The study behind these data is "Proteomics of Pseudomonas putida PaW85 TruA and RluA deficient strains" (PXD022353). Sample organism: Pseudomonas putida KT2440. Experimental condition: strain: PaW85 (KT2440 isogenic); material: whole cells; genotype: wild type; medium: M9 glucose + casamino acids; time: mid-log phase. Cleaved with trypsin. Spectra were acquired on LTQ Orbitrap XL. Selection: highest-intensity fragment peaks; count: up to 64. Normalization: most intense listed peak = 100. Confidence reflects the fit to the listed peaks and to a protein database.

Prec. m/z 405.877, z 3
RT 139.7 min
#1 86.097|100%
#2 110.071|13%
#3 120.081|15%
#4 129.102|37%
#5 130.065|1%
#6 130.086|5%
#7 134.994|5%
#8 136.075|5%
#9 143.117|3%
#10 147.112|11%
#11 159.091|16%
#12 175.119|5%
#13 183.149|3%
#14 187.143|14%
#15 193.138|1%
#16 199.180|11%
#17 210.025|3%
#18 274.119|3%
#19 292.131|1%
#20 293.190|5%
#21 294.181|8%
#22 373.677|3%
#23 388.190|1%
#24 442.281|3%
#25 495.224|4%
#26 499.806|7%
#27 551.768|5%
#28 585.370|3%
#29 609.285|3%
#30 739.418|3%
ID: ILGWHDAEFK, confident, 99%
Molecular formula: C58H82N14O15
Monoisotopic mass: 1214.6084 Da
Explained intensity: 77%
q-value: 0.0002
Source protein: Carbohydrate-selective porin (oprB-I, Q88P34)
Protein's organism: Pseudomonas putida
Observed mass: 1214.609 Da
Assignments: 86.10 (immonium L/I); 110.07 (immonium H); 120.08 (immonium F); 129.10 (y1-H2O); 130.09 (y1-NH3); 147.11 (y1); 159.09 (immonium W); 199.18 (a2); 294.18 (y2); 373.68 (y6^2); 495.22 (y8^2); 551.77 (y9^2); 609.29 (y5)